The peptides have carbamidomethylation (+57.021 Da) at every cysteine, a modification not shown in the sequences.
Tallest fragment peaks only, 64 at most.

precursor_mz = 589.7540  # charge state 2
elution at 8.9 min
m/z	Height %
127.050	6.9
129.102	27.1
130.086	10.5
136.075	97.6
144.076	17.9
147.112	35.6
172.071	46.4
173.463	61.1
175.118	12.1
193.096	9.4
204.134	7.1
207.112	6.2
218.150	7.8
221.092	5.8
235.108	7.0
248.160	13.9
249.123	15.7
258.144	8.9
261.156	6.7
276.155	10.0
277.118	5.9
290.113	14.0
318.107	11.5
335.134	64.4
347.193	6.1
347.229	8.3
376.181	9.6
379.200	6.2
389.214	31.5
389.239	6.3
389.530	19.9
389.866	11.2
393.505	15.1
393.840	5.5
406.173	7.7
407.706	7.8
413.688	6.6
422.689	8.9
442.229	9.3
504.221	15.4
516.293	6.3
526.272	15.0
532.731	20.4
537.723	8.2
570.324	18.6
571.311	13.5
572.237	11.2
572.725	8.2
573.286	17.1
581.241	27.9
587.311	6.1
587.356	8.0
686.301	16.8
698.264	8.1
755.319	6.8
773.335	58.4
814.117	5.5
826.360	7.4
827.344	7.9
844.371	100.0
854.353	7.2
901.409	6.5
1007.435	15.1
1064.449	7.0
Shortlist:
* NGYASCHGGQK (secure, 99%)
Chemical formula: C47H71N17O17S
Monoisotopic mass: 1177.4935 Da
Precursor mass error: -0.0 ppm
Matched intensity: 64%
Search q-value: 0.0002
Residues whose order the peaks leave open: G8-Q10
Matched peaks: 129.102 = y1-H2O | 130.086 = y1-NH3 | 136.075 = imm. Y | 144.076 = a2 | 147.112 = y1 | 172.071 = b2 | 193.096 = GY-CO internal | 207.112 = YA-CO internal | 221.092 = GY internal | 235.108 = YA internal | 258.144 = y2-NH3 | 318.107 = b3-NH3 | 335.134 = b3 | 389.214 = y4 | 406.173 = b4 | 413.688 = y8-H2O++ | 422.689 = y8++ | 504.221 = y9++ | 526.272 = y5 | 532.731 = y10++ | 581.241 = prec-NH3++ | 686.301 = y6 | 755.319 = y7-H2O | 773.335 = y7 | 826.360 = y8-H2O | 827.344 = y8-NH3 | 844.371 = y8 | 1007.435 = y9 | 1064.449 = y10

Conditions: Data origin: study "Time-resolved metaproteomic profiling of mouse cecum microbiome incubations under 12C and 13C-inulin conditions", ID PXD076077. Proteins were proteolysed with trypsin. The peptide ions were fragmented by HCD; the mass spectrometer was Orbitrap Fusion.